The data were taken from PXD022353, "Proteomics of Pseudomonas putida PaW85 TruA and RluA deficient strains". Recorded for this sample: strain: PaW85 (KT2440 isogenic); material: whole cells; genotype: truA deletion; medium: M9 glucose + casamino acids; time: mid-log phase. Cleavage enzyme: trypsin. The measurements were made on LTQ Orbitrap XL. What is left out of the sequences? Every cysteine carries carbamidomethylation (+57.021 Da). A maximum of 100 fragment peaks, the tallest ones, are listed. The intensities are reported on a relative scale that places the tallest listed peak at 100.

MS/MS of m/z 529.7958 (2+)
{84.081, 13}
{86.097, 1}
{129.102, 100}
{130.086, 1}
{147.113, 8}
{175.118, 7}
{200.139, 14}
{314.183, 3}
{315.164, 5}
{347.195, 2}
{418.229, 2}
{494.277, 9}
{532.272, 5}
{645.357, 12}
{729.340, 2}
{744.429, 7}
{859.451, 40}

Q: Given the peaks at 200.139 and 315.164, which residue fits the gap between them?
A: gap=115.025; residue=aspartate (D); residue mass=115.027

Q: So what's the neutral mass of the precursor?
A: From (m/z − 1.00728) × 2 we get 1057.577 Da.

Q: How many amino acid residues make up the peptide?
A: Residue count: 10.

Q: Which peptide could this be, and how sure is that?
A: AKDVLNAAEK
Match confidence: secure, 99%
Other possibilities: -

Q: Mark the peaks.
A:
immonium K-NH3: 84.081
immonium L/I: 86.097
y1-H2O: 129.102
y1-NH3: 130.086
y1: 147.113
b2: 200.139
b3: 315.164
y3: 347.195
y4: 418.229
y9^2: 494.277
y5: 532.272
y6: 645.357
y7: 744.429
y8: 859.451

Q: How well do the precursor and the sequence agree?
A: The calculated m/z comes out at 529.7957, for an error of +0.3 ppm.

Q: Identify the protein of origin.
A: Acetylornithine aminotransferase (argD, P59319), residues 354 to 363.

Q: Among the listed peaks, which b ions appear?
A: b2 and b3.

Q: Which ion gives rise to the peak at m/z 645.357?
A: The peak at m/z 645.357 is the ion y6, which here means the last 6 residues (LNAAEK), charge 1+.